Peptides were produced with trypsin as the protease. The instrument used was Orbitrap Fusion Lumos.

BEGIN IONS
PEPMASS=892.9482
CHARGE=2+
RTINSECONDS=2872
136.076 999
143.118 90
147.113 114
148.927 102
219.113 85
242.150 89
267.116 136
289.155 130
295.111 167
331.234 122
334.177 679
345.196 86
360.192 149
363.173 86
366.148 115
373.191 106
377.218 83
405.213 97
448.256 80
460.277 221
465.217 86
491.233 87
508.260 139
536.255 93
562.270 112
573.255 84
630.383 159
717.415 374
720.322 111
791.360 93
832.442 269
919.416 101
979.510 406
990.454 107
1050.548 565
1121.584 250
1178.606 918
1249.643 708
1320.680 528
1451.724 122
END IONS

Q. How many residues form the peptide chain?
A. Length: 18 residues.

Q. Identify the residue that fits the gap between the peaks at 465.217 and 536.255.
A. gap=71.038; residue=alanine (A); residue mass=71.037

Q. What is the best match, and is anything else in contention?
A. {"GLYMAAGAAFDSGIEAIK": "confident, 99%"}

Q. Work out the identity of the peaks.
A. 136.076 [imm Y], 1178.606 [y12], 1249.643 [y13], 334.177 [b3], 1050.548 [y10], 1320.680 [y14], 979.510 [y9], 717.415 [y7], 832.442 [y8], 1121.584 [y11], 460.277 [y4], 295.111 [internal YM], 630.383 [y6], 508.260 [a5], 267.116 [internal YM-28], 1451.724 [y15], 331.234 [y3], 366.148 [internal YMA], 147.113 [y1], 536.255 [b5], 143.118 [a2], 465.217 [b4], 219.113 [internal AF]

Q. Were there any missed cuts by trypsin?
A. Zero.

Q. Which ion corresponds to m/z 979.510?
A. m/z 979.510 is due to y9, that is, the last 9 residues (FDSGIEAIK), charge 1+.

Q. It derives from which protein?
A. TPR domain protein (CUB97_02315, A0A0S3UIL2), residues 97 to 114 (not unique: other genes encoding it, 10).